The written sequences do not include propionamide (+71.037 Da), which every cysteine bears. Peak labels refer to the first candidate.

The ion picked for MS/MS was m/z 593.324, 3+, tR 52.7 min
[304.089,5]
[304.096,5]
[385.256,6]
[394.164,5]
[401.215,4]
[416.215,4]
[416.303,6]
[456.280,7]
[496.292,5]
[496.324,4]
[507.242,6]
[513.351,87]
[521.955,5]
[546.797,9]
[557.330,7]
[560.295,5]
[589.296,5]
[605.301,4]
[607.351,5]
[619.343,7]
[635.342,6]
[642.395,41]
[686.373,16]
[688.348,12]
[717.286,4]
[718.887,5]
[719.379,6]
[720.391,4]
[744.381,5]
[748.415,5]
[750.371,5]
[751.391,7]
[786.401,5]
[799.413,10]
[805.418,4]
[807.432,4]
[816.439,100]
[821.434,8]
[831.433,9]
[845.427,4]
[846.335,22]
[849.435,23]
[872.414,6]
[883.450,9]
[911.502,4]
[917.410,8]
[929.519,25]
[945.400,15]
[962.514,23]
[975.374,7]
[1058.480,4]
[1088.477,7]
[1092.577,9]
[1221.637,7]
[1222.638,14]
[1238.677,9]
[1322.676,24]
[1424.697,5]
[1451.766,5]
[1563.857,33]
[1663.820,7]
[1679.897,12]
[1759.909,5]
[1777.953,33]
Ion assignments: y4 = 513.35, y5 +E = 642.40, y6 +C = 816.44, y7 +L = 929.52, y8 +Y = 1092.58, y8 2+ = 546.80, y9 +E = 1221.64, y10 +T = 1322.68, y12 +KI = 1563.86, y12 3+ = 521.96, b4 = 456.28, b5 +T = 557.33, b6 +E = 686.37, b7 +Y = 849.44, b8 +L = 962.51, y4-NH3 = 496.32, y6-NH3 = 799.41, b7-H2O 2+ = 416.22, a7 = 821.43, precursor = 1777.95, CE internal = 304.10, TEY internal = 394.16, EPLR internal = 496.29, ITEY internal = 507.24
Leading candidate: VDKITEYLCEPLRK (99%)
Explained intensity: 64% | Order taken from the database: V1-D2, K3-I4, P11-K14

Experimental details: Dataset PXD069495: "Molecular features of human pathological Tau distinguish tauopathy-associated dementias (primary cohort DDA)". The specimen is from Homo sapiens. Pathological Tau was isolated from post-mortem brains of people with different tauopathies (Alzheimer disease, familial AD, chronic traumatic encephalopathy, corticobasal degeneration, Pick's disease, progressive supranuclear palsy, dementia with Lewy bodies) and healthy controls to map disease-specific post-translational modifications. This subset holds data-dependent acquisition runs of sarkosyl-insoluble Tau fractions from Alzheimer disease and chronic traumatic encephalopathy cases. Sample details: material: cerebral cortex; clinical group: chronic traumatic encephalopathy; extract: sarkosyl-insoluble fraction. Proteolytic enzyme: trypsin. Instrument used: timsTOF Pro.